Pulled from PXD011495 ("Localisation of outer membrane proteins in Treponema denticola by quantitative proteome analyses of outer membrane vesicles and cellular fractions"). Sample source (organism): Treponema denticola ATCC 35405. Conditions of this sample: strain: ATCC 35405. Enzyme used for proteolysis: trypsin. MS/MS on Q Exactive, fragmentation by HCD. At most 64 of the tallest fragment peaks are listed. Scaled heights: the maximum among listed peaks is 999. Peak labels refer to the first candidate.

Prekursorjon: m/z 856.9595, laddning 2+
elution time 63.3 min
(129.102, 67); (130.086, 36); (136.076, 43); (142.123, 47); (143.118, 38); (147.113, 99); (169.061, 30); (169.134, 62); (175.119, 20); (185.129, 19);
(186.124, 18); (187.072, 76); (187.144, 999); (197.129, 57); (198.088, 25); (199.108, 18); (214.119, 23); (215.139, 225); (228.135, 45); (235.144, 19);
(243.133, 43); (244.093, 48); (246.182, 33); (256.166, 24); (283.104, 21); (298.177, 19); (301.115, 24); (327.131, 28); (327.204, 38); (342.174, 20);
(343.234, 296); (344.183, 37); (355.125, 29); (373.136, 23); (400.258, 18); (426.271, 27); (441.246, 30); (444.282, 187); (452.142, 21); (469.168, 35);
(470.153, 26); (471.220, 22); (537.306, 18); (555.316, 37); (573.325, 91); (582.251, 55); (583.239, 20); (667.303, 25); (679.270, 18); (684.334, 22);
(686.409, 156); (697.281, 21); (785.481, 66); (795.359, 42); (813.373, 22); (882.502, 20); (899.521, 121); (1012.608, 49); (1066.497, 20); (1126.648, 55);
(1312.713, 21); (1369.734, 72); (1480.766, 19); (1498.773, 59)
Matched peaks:
  147.113 y1 +K
  246.182 y2 +V
  343.234 y3 +P
  444.282 y4 +T
  573.325 y5 +E
  686.409 y6 +I
  785.481 y7 +V
  899.521 y8 +N
  1012.608 y9 +L
  1126.648 y10 +N
  1312.713 y12 +GE
  1369.734 y13 +G
  1498.773 y14 +E
  215.139 b2 +TI
  344.183 b3 +E
  129.102 y1-H2O
  130.086 y1-NH3
  426.271 y4-H2O
  555.316 y5-H2O
  882.502 y8-NH3
  1480.766 y14-H2O
  197.129 b2-H2O
  187.144 a2
  169.061 int(EG-H2O)
  186.124 int(NV-CO)
  187.072 int(EG)
  199.108 int(TP)
  214.119 int(NV)
  228.135 int(NL)
  243.133 int(IE)
  244.093 int(EN)
  283.104 int(GEN-H2O)
  298.177 int(TPV)
  301.115 int(GEN)
  327.204 int(LNV)
  373.136 int(EGGE)
  441.246 int(NLNV)
  471.220 int(ENLN)
First choice: TIEGGENLNVIETPVK
Assignment confidence: near certain, 99%
Could also be: n/a
Modifications: none
Molecular formula: C74H125N19O27
Monoisotopic mass: 1711.8992 Da
Explained intensity: 82%
Bond coverage: 13 of 15
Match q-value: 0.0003
Species: Treponema denticola